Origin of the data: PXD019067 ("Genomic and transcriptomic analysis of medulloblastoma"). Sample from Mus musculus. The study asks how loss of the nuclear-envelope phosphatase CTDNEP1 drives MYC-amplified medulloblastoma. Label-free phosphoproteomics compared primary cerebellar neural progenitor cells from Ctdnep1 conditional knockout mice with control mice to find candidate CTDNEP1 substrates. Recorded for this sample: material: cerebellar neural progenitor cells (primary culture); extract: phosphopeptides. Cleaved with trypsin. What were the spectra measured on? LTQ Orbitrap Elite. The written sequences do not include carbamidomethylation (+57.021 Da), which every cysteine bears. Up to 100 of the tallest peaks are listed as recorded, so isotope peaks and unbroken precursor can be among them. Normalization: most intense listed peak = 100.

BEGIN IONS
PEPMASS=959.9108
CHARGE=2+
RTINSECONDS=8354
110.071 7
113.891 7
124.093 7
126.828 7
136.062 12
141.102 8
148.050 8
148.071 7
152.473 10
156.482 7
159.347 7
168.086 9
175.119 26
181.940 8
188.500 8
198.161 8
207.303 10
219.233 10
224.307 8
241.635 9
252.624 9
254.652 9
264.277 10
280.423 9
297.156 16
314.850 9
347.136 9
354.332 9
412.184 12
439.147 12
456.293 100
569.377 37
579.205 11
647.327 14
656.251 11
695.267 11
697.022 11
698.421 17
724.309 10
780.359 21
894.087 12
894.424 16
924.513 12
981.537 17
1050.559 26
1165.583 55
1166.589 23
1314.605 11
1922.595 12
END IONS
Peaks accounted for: 175.12: y1, 456.29: y4, 569.38: y5, 698.42: y6, 924.51: y8, 981.54: y9, 780.36: y14^2, 656.25: b6, 1050.56: y10-H3PO4, 1165.58: y11-H3PO4, 647.33: y12-H3PO4^2, 439.15: b4-H2O, 297.16: int PAQ, 412.18: int DPAQ, 1166.59: y11-H3PO4 M+1
Candidate: EDDPAQDS(ph)GPEELPLAR
Match confidence: 99%
Elemental formula: C76H120N21O35P; Calculated monoisotopic mass: 1917.7993 Da; Error: +4.0 ppm; Share of listed intensity explained: 56%; Source protein: Retinoblastoma-associated protein (Rb1, P13405); Organism: Mus musculus; Measured neutral mass: 1917.807 Da; Stretches of unproven order: E1-D3, P4-Q6, D7-S8, P10-E11, P14-A16